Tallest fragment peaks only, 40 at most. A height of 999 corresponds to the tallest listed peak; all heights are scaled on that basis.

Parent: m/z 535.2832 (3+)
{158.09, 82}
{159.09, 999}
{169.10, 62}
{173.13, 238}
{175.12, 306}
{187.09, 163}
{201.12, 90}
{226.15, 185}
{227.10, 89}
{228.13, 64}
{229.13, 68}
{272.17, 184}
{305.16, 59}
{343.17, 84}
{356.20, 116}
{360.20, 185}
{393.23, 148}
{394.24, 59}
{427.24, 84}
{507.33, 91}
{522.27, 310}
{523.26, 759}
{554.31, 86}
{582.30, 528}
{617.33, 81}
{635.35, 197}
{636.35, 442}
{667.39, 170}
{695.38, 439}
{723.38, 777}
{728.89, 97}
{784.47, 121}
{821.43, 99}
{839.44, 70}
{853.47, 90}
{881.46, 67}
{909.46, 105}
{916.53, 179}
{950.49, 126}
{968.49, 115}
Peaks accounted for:
175.12,y1
360.20,y3
523.26,y4
636.35,y5
723.38,y6
909.46,y7
356.20,b3
582.30,b5
695.38,b6
881.46,b7
968.49,b8
158.09,y1-NH3
229.13,y2-NH3
343.17,y3-NH3
950.49,b8-H2O
554.31,a5
667.39,a6
853.47,a7
173.13,internal-SL-CO
201.12,internal-SL
227.10,internal-PE
159.09,imm W
Proposed peptide: AQRPELWSLYNAR
Conf.: 99%
Monoisotopic mass: 1602.8267 Da
Mass error: +0.7 ppm
Intensity explained: 73%
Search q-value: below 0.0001
Protein match: Sulfate adenylyltransferase subunit 2 (cysD, Q1LJJ0)
Position in protein: 183-195
Organism: Cupriavidus metallidurans
Measured neutral mass: 1602.828 Da
Likely interfering peptide: ESDEPKPALIEAFR/3 at m/z 534.61, with y3 393.23, y4 522.27, y5 635.35, y8 916.53

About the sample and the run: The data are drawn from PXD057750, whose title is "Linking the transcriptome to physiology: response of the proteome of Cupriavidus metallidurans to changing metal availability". Organism: Cupriavidus metallidurans CH34. Sample details: medium: Tris-buffered mineral salt medium with sodium gluconate. Peptides were produced with trypsin as the protease. For these measurements the instrument was Orbitrap Exploris 480 and fragmentation was done by HCD.